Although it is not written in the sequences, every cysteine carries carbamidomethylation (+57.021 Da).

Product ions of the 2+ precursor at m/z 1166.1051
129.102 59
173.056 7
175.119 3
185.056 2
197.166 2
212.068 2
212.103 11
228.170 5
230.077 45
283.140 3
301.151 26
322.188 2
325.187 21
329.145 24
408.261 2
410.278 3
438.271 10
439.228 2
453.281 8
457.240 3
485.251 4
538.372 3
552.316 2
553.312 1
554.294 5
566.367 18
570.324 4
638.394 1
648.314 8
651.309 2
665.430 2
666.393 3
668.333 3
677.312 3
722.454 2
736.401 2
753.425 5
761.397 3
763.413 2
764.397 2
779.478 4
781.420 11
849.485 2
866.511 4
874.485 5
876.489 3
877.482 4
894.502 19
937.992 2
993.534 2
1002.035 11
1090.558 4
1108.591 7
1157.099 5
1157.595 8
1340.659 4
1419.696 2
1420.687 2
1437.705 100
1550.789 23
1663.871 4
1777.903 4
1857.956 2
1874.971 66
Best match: N(+0.98)GGVKPNIIPSYSELIYYFR
Assignment confidence: near certain
Modified residues: deamidation on N1
Mass error: +0.4 ppm
Bonds covered: 17 of 19
Species: Homo sapiens
Order not shown by the fragments: S11-Y12, S13-E14
Fragment annotation:
129.102 59 unknown
173.056 7 b_2
175.119 3 y_1
185.056 2 unknown
197.166 2 unknown
212.068 2 b_3-H2O
212.103 11 internal PN
228.170 5 internal VK
230.077 45 b_3
283.140 3 unknown
301.151 26 a_4
322.188 2 y_2
325.187 21 internal PNI
329.145 24 b_4
408.261 2 unknown
410.278 3 unknown
438.271 10 internal PNII
439.228 2 b_5-H2O
453.281 8 internal KPNI
457.240 3 b_5
485.251 4 y_3
538.372 3 unknown
552.316 2 unknown
553.312 1 unknown
554.294 5 b_6
566.367 18 unknown
570.324 4 unknown
638.394 1 unknown
648.314 8 y_4
651.309 2 b_7-NH3
665.430 2 unknown
666.393 3 unknown
668.333 3 b_7
677.312 3 internal PSYSEL
722.454 2 unknown
736.401 2 unknown
753.425 5 a_8
761.397 3 y_5
763.413 2 b_8-H2O
764.397 2 b_8-NH3
779.478 4 unknown
781.420 11 b_8
849.485 2 unknown
866.511 4 a_9
874.485 5 y_6
876.489 3 b_9-H2O
877.482 4 b_9-NH3
894.502 19 b_9
937.992 2 y_15++
993.534 2 unknown
1002.035 11 y_16++
1090.558 4 y_8
1108.591 7 y_19++
1157.099 5 precursor-H2O++
1157.595 8 precursor-NH3++
1340.659 4 y_10
1419.696 2 y_11-H2O
1420.687 2 y_11-NH3
1437.705 100 y_11
1550.789 23 y_12
1663.871 4 y_13
1777.903 4 y_14
1857.956 2 y_15-NH3
1874.971 66 y_15

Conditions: Source organism: Homo sapiens. Proteins were cut into peptides with trypsin. The data were collected using HCD fragmentation.